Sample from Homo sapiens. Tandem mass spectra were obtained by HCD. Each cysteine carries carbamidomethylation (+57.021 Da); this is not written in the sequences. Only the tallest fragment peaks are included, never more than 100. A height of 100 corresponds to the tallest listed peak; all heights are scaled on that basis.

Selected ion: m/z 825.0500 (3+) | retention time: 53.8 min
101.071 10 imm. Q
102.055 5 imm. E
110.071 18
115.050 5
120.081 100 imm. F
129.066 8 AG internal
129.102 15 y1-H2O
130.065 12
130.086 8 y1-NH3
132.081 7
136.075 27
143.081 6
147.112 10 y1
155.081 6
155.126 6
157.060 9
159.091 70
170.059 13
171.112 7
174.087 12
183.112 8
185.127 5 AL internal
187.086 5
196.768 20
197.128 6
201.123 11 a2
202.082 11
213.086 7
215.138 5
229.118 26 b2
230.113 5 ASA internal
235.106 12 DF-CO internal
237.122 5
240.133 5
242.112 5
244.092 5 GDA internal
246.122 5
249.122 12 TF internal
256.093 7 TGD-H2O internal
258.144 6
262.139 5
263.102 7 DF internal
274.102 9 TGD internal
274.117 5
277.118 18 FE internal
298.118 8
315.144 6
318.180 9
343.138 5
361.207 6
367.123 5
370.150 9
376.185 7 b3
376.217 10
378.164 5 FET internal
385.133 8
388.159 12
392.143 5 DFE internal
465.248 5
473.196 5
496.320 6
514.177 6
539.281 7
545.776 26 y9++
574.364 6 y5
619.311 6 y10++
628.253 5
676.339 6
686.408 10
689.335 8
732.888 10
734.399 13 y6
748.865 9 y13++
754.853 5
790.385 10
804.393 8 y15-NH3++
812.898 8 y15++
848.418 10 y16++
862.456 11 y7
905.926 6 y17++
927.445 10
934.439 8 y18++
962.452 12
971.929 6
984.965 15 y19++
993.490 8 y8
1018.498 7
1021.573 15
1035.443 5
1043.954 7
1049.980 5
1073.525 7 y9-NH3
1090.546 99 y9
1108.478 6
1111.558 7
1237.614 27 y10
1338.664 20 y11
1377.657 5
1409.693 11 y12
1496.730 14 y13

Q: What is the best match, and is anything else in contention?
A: LDFETGDAGASATFPMQCSALRK
Confidence: 0.99

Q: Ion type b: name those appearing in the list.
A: b2 and b3.